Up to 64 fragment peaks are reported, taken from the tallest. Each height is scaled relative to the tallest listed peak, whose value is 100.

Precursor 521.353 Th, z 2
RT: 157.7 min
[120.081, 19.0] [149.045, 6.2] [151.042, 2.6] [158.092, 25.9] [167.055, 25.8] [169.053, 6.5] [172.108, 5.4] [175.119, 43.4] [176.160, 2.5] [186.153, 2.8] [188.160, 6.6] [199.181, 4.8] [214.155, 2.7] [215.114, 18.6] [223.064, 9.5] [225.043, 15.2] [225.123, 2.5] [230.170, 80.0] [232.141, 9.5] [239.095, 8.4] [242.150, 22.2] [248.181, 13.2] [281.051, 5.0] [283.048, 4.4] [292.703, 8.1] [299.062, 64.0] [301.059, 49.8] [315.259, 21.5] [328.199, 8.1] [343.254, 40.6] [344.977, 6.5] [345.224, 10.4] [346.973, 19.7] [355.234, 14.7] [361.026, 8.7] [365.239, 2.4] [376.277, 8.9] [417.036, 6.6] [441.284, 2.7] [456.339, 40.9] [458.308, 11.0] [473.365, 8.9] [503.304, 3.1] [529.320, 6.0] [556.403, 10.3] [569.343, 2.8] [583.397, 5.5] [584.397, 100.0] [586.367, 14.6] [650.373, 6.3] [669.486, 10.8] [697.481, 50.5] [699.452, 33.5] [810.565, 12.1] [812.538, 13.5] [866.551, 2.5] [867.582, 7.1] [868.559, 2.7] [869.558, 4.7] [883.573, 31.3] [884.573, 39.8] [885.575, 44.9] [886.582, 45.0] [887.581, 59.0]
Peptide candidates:
1. [+229.1629]-LLQLLGR [0.55]
2. [+229.1629]-LIQLLGR [0.40]
Mass alone cannot separate the I and L versions.
Identified fragments for the first candidate: 158.092 = y1-NH3; 175.119 = y1; 215.114 = y2-NH3; 230.170 = whole tag; 232.141 = y2; 315.259 = a1; 328.199 = y3-NH3; 343.254 = b1; 345.224 = y3; 355.234 = LQL internal; 441.284 = y4-NH3; 456.339 = b2; 458.308 = y4; 556.403 = a3; 569.343 = y5-NH3; 584.397 = b3; 586.367 = y5; 669.486 = a4; 697.481 = b4; 699.452 = y6; 810.565 = b5; 867.582 = b6

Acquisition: The sample was sourced from Homo sapiens. Sample conditions: material: lung tissue; clinical group: never-smoker lung adenocarcinoma without EGFR or ALK alteration; extract: tryptic peptides, high-pH reversed-phase fraction, global proteome; fraction: 10. Enzyme: trypsin. Mass spectrometer Q Exactive, fragmentation HCD.